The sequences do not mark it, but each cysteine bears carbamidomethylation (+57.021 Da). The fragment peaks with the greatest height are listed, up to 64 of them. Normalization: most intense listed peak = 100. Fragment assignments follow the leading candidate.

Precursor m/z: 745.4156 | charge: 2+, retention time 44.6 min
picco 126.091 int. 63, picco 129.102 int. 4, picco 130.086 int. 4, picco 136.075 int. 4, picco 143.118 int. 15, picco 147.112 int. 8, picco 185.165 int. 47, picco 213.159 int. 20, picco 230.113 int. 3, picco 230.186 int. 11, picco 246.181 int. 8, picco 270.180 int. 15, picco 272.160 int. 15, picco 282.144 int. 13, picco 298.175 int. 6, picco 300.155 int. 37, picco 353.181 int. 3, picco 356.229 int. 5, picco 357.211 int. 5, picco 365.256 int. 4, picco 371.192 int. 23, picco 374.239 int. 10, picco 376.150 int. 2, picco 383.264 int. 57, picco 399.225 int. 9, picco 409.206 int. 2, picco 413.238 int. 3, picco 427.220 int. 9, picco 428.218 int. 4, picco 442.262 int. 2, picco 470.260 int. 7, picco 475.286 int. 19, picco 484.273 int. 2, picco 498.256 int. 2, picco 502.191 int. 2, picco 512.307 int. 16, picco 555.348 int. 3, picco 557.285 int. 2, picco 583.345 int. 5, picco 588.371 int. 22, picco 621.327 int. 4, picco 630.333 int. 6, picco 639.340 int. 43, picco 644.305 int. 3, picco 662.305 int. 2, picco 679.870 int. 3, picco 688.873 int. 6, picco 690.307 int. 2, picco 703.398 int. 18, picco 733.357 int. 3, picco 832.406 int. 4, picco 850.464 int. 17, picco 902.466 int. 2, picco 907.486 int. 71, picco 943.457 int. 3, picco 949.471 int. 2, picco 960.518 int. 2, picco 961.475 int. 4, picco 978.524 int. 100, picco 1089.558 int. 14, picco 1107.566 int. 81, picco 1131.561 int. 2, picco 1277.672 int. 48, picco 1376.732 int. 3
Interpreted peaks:
* 978.524 = y9
* 1107.566 = y10
* 907.486 = y8
* 126.091 = immonium K(ac)-NH3
* 383.264 = b3
* 1277.672 = y11
* 185.165 = a2
* 639.340 = y11^2
* 300.155 = internal K[Acetyl]E
* 371.192 = internal K[Acetyl]EA
* 588.371 = y5
* 213.159 = b2
* 475.286 = y4
* 703.398 = y6
* 850.464 = y7
* 512.307 = b4
* 272.160 = internal K[Acetyl]E-CO
* 143.118 = immonium K(ac)
* 270.180 = internal VK[Acetyl]
* 1089.558 = y10-H2O
* 282.144 = internal K[Acetyl]E-H2O
* 374.239 = y3
* 399.225 = internal VK[Acetyl]E
* 147.112 = y1
* 246.181 = y2
* 470.260 = internal VK[Acetyl]EA
* 688.873 = y12^2
* 630.333 = y11-H2O^2
* 583.345 = b5
* 357.211 = y3-NH3
* 356.229 = y3-H2O
* 129.102 = y1-H2O
* 365.256 = b3-H2O
* 130.086 = y1-NH3
* 353.181 = internal K[Acetyl]EA-H2O
* 230.113 = internal TQ
* 1376.732 = y12
* 555.348 = a5
* 679.870 = y12-H2O^2
* 902.466 = b8
* 960.518 = y9-H2O
What it could be:
* IVK[Acetyl]EAGFDLTQVK, 99%
Mods: acetylation on K3; Cleavages seen: 12 of 12; From protein: Thioredoxin domain-containing protein 3 (NME8, Q8N427); Residues: 472-484; Precursor neutral mass: 1488.817 Da; Residues whose order the peaks leave open: none

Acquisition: The sample comes from Homo sapiens. Protease used: trypsin. Method used for fragmentation: HCD.